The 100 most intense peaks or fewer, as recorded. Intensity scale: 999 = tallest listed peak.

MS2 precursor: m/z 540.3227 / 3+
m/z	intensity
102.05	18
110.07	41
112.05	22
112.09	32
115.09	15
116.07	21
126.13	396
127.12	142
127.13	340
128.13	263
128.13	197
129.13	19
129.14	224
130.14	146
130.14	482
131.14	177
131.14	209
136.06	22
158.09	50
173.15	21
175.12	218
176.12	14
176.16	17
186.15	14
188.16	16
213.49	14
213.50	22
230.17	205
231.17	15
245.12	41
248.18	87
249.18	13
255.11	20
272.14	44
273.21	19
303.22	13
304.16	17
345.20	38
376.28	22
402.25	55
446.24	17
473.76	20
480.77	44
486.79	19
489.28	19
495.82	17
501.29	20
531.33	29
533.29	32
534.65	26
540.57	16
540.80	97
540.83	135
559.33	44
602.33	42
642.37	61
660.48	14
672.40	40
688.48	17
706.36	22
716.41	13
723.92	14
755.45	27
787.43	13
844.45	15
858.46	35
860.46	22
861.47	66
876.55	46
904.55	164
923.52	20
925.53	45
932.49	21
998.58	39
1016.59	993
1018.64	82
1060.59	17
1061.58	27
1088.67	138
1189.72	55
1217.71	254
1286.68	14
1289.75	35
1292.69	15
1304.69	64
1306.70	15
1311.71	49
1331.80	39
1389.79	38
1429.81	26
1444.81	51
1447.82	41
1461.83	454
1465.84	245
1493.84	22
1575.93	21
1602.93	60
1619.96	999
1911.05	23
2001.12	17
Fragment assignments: 175.12 y1 +R; 402.25 y3 +LN; 602.33 y5 +AE; 844.45 y7 +EI; 688.48 b2 +(+229.16)-TK(+229.16); 904.55 b4 +SE; 1088.67 b6 +IA; 1217.71 b7 +E; 158.09 y1-NH3; 272.14 y2-NH3; 303.22 a1; 660.48 a2; 876.55 a4; 1189.72 a7; 102.05 imm E; 112.09 imm R-NH3; 230.17 whole tag; 126.13 tag reporter; 127.12 tag reporter; 127.13 tag reporter; 128.13 tag reporter; 128.13 tag reporter; 129.13 tag reporter; 129.14 tag reporter; 130.14 tag reporter; 130.14 tag reporter; 131.14 tag reporter; 131.14 tag reporter; 176.12 y1 M+1; 231.17 whole tag M+1
Leading candidate: (+229.16)-TK(+229.16)SEIAELNR (0.99)
Calculated mass: 1617.9456 Da
Precursor mass error: +0.4 ppm
Share of listed intensity explained: 45%
Bond coverage: 7 of 9
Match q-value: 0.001
Observed mass: 1617.946 Da

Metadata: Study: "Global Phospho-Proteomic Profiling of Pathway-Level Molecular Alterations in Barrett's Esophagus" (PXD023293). In terms of species, the sample is from Homo sapiens. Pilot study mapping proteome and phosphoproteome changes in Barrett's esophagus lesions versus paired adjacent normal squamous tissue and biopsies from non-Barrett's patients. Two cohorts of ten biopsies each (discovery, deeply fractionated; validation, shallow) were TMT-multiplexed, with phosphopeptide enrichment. Experimental condition: material: esophageal biopsy; multiplexed: Barrett's esophagus, paired adjacent normal and non-Barrett's control biopsies. Protease used: trypsin. The spectra were recorded on Q Exactive HF-X. Fragment peaks have been charge-reduced to 1+ wherever their charge could be determined.